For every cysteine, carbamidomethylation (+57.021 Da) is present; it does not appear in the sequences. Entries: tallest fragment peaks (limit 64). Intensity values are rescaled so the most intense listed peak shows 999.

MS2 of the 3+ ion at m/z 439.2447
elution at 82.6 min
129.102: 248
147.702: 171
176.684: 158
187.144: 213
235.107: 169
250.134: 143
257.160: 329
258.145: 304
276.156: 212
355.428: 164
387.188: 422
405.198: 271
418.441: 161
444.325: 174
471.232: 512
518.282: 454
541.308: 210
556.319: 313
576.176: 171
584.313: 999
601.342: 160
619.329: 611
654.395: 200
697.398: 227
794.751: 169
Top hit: [+43.0058]-AARELLTLEEK
ID confidence: 0.85
Alternative assignments: none
Backbone bonds with an ion: 7 of 10
Protein: Small ribosomal subunit protein uS4 (LOC113502023, A0A7E5WFJ6)
Order not shown by the fragments: A2-E4, E10-K11
Peaks accounted for: 276.156: y2 | 405.198: y3 | 518.282: y4 | 619.329: y5 | 601.342: y10++ | 471.232: b4 | 584.313: b5 | 697.398: b6 | 129.102: y1-H2O | 258.145: y2-H2O | 387.188: y3-H2O | 556.319: a5

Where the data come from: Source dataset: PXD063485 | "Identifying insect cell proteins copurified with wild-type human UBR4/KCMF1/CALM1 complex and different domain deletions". The sample under study is from Trichoplusia ni. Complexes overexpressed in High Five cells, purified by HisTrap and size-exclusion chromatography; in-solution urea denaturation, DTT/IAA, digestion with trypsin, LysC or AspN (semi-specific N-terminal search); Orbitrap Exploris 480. Recorded for this sample: strain: High Five cells; material: purified recombinant human UBR4/KCMF1/CALM1 complex with copurified insect proteins; extract: HisTrap affinity and size-exclusion purification. Protease: trypsin. Spectra were acquired by HCD fragmentation; the instrument was Orbitrap Exploris 480.